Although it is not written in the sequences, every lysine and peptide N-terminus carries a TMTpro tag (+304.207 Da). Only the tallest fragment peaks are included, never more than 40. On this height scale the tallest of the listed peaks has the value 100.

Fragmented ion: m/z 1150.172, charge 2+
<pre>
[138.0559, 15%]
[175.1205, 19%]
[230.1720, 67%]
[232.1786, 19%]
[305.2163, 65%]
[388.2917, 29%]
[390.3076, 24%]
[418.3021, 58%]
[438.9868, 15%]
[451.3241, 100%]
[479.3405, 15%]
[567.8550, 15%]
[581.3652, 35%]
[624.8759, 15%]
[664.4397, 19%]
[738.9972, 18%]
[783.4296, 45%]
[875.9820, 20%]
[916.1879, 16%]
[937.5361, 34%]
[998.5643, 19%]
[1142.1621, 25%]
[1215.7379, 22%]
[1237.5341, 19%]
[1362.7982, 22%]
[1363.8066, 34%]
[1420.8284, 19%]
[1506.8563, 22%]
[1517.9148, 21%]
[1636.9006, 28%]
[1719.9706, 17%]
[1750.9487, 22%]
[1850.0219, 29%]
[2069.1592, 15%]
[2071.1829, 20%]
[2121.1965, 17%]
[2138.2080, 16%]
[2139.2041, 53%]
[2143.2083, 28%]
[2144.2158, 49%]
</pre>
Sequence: LYSDKFGSENVK
Confidence in the match: very strong
Modifications: only the fixed ones
Matched intensity: 42%
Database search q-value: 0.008
Source protein: Dedicator of cytokinesis protein 9 (Dock9, Q8BIK4)
Protein's organism: Mus musculus
Observed mass: 2298.329 Da
Fragment ions:
305.2163  tag ion
390.3076  a1
418.3021  b1
451.3241  y1
581.3652  b2
664.4397  y3
783.4296  b4
937.5361  y6
1215.7379  b5
1362.7982  b6
1363.8066  b6 M+1
1506.8563  b8

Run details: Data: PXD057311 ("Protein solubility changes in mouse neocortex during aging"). The analysed material came from Mus musculus. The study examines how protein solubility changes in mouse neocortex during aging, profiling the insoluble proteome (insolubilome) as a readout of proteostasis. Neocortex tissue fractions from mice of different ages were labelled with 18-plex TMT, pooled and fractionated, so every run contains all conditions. Experimental condition: run type: fraction series; material: neocortex; fraction: basic pH fraction 20. Protein digestion was performed with trypsin. Note that the data were acquired on Orbitrap Exploris 480 with HCD fragmentation.